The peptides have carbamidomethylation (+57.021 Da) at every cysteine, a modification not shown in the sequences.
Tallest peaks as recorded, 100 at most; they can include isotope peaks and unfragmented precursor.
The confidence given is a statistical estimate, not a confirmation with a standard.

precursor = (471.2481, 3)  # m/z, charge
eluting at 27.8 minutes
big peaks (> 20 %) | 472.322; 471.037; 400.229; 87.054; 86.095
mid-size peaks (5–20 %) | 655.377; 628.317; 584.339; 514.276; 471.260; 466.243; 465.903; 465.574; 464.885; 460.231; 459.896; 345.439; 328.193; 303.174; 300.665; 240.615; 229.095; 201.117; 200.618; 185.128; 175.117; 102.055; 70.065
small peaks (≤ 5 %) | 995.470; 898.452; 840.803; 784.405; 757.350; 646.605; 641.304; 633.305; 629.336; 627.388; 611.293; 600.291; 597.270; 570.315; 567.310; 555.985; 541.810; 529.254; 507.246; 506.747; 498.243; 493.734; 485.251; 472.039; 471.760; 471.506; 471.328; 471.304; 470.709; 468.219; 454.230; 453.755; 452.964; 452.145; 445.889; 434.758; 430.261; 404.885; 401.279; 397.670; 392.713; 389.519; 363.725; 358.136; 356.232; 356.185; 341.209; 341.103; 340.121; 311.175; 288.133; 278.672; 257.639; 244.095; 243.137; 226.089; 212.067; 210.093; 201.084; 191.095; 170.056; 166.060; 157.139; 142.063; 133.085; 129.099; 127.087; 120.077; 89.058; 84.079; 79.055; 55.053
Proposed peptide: IAK[Carbamyl]DLAENNPGAR, probability 0.85
Mods: carbamylation on K3; Molecular formula: C58H98N20O21; Theoretical neutral mass: 1410.7215 Da; Precursor error: +0.7 ppm; Bonds covered: 9 of 12; Observed mass: 1410.722 Da; Stretches of unproven order: I1-A2, D4-L5, G11-A12
Ions assigned: 175.12 (y1) | 303.17 (y3) | 400.23 (y4) | 200.62 (y4^2) | 514.28 (y5) | 257.64 (y5^2) | 628.32 (y6) | 757.35 (y7) | 185.13 (b2) | 356.23 (b3) | 584.34 (b5) | 655.38 (b6) | 328.19 (b6^2) | 784.41 (b7) | 392.71 (b7^2) | 898.45 (b8) | 506.75 (b9^2) | 611.29 (y6-17) | 641.30 (y12-17^2) | 454.23 (b4-17) | 567.31 (b5-17) | 995.47 (b9-17) | 498.24 (b9-17^2) | 465.57 (parent-17^3) | 340.12 (ENN-18 internal) | 358.14 (ENN internal) | 70.07 (immonium P) | 86.10 (immonium L/I) | 87.05 (immonium N) | 102.06 (immonium E) | 201.12 (y4^2 iso1)

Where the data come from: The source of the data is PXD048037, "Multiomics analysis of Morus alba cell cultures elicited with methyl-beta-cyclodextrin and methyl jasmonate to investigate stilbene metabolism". Biological source: Morus alba. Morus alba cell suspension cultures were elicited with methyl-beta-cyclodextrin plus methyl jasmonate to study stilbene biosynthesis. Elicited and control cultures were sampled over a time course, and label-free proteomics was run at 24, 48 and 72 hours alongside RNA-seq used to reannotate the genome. Recorded for this sample: material: suspension culture cells; extract: total protein, phenol extraction, tryptic digest. Protein cleavage by trypsin. Run on 6550 iFunnel Q-TOF LC/MS, fragmented with CID.